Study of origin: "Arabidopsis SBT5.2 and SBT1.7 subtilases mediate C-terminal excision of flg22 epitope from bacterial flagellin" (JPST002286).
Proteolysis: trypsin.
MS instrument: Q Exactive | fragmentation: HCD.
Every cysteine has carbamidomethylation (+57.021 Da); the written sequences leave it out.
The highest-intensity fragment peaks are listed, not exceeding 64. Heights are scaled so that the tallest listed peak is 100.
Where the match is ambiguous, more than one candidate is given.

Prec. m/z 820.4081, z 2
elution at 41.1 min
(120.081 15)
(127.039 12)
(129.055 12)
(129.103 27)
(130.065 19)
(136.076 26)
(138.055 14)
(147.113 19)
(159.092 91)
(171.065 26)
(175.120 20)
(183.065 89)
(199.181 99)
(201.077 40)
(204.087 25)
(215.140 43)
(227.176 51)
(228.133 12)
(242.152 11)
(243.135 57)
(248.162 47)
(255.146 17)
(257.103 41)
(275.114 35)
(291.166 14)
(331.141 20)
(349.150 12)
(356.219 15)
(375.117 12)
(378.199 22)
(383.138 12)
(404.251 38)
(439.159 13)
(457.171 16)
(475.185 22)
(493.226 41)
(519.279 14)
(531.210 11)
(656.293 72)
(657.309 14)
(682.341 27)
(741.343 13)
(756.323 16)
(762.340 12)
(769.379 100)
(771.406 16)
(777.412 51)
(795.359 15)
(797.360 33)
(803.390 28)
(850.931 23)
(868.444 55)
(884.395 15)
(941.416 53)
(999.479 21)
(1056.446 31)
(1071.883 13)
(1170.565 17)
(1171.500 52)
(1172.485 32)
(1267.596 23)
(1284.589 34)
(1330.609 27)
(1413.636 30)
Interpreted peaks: 147.11 [y1]; 291.17 [y3]; 378.20 [y4]; 493.23 [y5]; 656.29 [y6]; 769.38 [y7]; 868.44 [y8]; 999.48 [y9]; 1170.57 [y11]; 1284.59 [y12]; 1413.64 [y13]; 227.18 [b2]; 356.22 [b3]; 129.10 [y1-H2O]; 199.18 [a2]; 136.08 [Y immonium]
Proposed peptides: {"ILENGNMVIYDSSGK": 0.90}
Mods: none; Theoretical neutral mass: 1638.7923 Da; Precursor error: +5.7 ppm; Explained intensity: 33%; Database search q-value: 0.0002; Source protein: EP1-like glycoprotein 3 (At1g78850, Q9ZVA4)
Likely also present: LEAQGNSTGGTSWDDGSDYDGVTK, charge 3, m/z 820.69; its peaks: 243.14 [b2]; 248.16 [y2]; 404.25 [y4]; 519.28 [y5]; 682.34 [y6]; 1056.45 [y10]